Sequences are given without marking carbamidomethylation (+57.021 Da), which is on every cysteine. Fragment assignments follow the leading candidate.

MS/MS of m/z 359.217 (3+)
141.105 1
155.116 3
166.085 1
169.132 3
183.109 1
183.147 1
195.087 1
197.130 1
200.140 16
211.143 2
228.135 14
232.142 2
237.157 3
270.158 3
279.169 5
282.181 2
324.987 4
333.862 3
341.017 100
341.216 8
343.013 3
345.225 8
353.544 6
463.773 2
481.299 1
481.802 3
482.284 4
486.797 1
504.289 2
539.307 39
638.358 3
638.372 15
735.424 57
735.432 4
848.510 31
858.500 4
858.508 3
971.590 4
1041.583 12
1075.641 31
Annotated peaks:
| m/z | ion |
|---|---|
| 232.142 | y2 |
| 345.225 | y3 |
| 482.284 | y4 |
| 539.307 | y5 |
| 270.158 | y5++ |
| 638.372 | y6 |
| 735.424 | y7 |
| 848.510 | y8 |
| 481.299 | y9++ |
| 228.135 | b2 |
| 341.216 | b3 |
| 200.140 | a2 |
| 353.544 | parent-NH3+++ |
| 1075.641 | parent |
| 169.132 | PV-CO internal |
| 195.087 | GH internal |
| 197.130 | PV internal |
| 211.143 | LP internal |
Best hit: NLLPVGHLGR
Match confidence: high
Other candidates: none in contention
Mods: none; Intensity explained: 60%; Backbone bonds with an ion: 8 of 9; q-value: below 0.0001; Measured neutral mass: 1074.629 Da

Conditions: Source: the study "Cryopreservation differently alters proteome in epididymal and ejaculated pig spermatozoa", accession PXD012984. The sample was prepared from Sus scrofa domesticus. The sample: material: spermatozoa. The proteins underwent trypsin digestion. Spectra from TripleTOF 5600.